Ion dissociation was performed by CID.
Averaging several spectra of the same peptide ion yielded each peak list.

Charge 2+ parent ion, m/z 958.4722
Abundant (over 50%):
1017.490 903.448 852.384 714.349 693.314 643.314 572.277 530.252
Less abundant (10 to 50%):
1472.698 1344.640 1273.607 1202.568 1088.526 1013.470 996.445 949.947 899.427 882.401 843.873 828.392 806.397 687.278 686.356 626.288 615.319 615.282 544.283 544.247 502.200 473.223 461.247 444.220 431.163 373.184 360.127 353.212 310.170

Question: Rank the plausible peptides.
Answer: LVC(cam)AQAANANPLYGYYK
How sure: very high, 99%

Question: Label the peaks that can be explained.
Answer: 903.448 is y7, 530.252 is y4, 643.314 is b6, 572.277 is b5, 852.384 is y15(2+), 714.349 is b7, 1017.490 is y8, 693.314 is y5, 899.427 is b9, 373.184 is b3, 1202.568 is y10, 949.947 is prec-NH3(2+), 1273.607 is y11, 1013.470 is b10, 444.220 is b4, 1088.526 is y9, 360.127 is internal-C(cam)AQ, 1344.640 is y12, 828.392 is b8, 310.170 is y2, 843.873 is y15-NH3(2+), 615.319 is a6, 431.163 is internal-C(cam)AQA, 996.445 is b10-NH3, 882.401 is b9-NH3, 686.356 is a7, 544.283 is a5, 626.288 is b6-NH3, 1472.698 is y13, 806.397 is y6

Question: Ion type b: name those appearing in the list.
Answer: b3, b4, b5, b6, b7, b8, b9 and b10.

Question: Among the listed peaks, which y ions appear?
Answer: y2, y4, y5, y6, y7, y8, y9, y10, y11, y12, y13 and y15.

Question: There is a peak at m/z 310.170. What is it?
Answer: At m/z 310.170 the ion is y2, which denotes the last 2 residues (YK), charge 1+.